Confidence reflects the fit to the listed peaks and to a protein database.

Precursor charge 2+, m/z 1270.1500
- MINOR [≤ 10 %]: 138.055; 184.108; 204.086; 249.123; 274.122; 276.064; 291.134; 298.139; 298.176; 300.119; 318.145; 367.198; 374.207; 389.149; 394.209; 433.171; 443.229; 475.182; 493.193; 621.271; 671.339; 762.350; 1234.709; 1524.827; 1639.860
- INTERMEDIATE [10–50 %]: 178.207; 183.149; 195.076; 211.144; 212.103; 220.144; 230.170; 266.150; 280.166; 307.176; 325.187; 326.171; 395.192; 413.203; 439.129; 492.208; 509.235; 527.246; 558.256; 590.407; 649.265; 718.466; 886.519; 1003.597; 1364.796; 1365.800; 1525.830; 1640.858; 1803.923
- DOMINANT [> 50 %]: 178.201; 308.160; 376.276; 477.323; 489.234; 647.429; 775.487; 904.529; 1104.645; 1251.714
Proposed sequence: NPLSDPLYDC[+57.0215]IFTVEGAGLTK[+229.1629]
How sure: 99%
Alternatives: none
PTMs: carbamidomethylation on C10 and a TMT 6/10/11-plex tag on K21; Calculated monoisotopic mass: 2538.2879 Da; Mass error: -1.0 ppm; Matched intensity: 78%; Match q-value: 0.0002; From protein: Protein-glutamine gamma-glutamyltransferase 2 (Tgm2, P21981); Protein's organism: Mus musculus; Precursor neutral mass: 2538.285 Da; Order not shown by the fragments: N1-P2, S4-D5, P6-Y8
Peaks accounted for: y6 at 775.49; y7 at 904.53; y4 at 647.43; y1 at 376.28; b3-NH3 at 308.16; y10 at 1251.71; y2 at 477.32; y9 at 1104.65; int(DPLY) at 489.23; cleaved tag at 230.17; int(PLSD) at 413.20; int(PL-CO) at 183.15; b3 at 325.19; int(PL) at 211.14; y8 at 1003.60; b4-NH3 at 395.19; y5 at 718.47; b2 at 212.10; b3-H2O at 307.18; b5-H2O at 509.24; y3 at 590.41; y7-H2O at 886.52; int(YDC[+57.0215]) at 439.13; b2-NH3 at 195.08; int(PLYDC[+57.0215]) at 649.27; b5 at 527.25; int(DPL) at 326.17; int(PLS-H2O) at 280.17; y11+i at 1365.80; y11 at 1364.80; y12 at 1524.83; int(PLYDC[+57.0215]I) at 762.35; int(PLY) at 374.21; int(PLS) at 298.18; int(DC[+57.0215]) at 276.06; b4-H2O at 394.21; int(SDP) at 300.12; a2 at 184.11; int(FT) at 249.12; y13 at 1639.86; int(C[+57.0215]I) at 274.12; int(DC[+57.0215]I) at 389.15

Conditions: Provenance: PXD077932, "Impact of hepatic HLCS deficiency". Source species: Mus musculus. Conditions of this sample: run type: fraction series; material: liver; genotype: Hlcs floxed; time: 24 h fasted; tmt mix: eGFP-injected control and iCre-injected Hlcs liver knockout; fraction: 2. The digesting enzyme was trypsin. MS2 spectra: HCD, acquired on Orbitrap Fusion Lumos.